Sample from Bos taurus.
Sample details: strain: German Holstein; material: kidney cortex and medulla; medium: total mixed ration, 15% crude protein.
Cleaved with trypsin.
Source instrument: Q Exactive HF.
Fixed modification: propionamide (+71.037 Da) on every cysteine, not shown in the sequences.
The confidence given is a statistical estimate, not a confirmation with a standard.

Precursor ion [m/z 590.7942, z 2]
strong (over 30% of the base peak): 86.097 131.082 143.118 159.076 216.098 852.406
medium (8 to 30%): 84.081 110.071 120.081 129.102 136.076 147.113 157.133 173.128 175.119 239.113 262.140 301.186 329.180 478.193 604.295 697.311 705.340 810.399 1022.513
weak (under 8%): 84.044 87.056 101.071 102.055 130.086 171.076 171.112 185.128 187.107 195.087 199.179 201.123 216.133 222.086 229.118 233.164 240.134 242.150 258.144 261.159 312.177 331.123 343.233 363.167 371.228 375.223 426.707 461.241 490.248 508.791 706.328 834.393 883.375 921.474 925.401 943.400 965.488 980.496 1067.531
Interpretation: SAGIFTNDIDK 0.99
Molecular formula: C51H81N13O19 | Mass error: -2.8 ppm | Intensity explained: 75% | Protein match: Aldehyde dehydrogenase 1A1 (ALDH1A1, P48644) | Neutral mass: 1179.574 Da | Residues the ladder does not order: S1-A2
Assigned peaks:
m/z 84.081: immonium K-17
m/z 86.097: immonium L/I
m/z 87.056: immonium N
m/z 120.081: immonium F
m/z 129.102: y1-18
m/z 130.086: y1-17
m/z 131.082: a2
m/z 143.118: internal-GI-28
m/z 147.113: y1
m/z 159.076: b2
m/z 171.112: internal-GI
m/z 201.123: internal-DI-28
m/z 216.098: b3
m/z 229.118: internal-DI
m/z 233.164: internal-IF-28
m/z 242.150: internal-AGI
m/z 261.159: internal-IF
m/z 262.140: y2
m/z 301.186: a4
m/z 329.180: b4
m/z 331.123: internal-TND
m/z 363.167: internal-FTN
m/z 375.223: y3
m/z 426.707: y7^2
m/z 478.193: internal-FTND
m/z 490.248: y4
m/z 604.295: y5
m/z 705.340: y6
m/z 834.393: y7-18
m/z 852.406: y7
m/z 965.488: y8
m/z 1022.513: y9